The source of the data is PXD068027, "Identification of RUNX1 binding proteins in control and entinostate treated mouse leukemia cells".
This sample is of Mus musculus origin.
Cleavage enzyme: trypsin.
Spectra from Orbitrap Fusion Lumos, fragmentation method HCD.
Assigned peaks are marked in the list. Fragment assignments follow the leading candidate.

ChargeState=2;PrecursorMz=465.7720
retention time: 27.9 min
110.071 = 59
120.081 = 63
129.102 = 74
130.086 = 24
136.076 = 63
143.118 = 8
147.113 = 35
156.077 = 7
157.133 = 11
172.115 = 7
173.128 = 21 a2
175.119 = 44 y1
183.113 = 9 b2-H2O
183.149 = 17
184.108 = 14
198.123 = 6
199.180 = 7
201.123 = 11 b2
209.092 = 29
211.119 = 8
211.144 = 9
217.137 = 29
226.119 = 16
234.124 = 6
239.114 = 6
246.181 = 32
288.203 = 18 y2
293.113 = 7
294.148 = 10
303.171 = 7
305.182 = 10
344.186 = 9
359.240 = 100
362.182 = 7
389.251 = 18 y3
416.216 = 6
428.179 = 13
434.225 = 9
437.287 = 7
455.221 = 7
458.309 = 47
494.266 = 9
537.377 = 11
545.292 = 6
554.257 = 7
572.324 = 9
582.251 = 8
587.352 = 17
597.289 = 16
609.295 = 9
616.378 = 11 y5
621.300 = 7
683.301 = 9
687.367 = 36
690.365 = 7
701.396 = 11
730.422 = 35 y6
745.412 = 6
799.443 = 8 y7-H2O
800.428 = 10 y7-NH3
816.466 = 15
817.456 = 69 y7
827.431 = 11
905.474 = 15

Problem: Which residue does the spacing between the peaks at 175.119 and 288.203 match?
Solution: The distance between the peaks is 113.084, which fits the residue mass of leucine or isoleucine (L/I), 113.084.

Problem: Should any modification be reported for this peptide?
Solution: None.

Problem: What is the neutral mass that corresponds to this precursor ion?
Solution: By the relation M = (m/z − 1.00728) × 2, M is 929.529 Da.

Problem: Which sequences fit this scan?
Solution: ISNNITLR (0.99)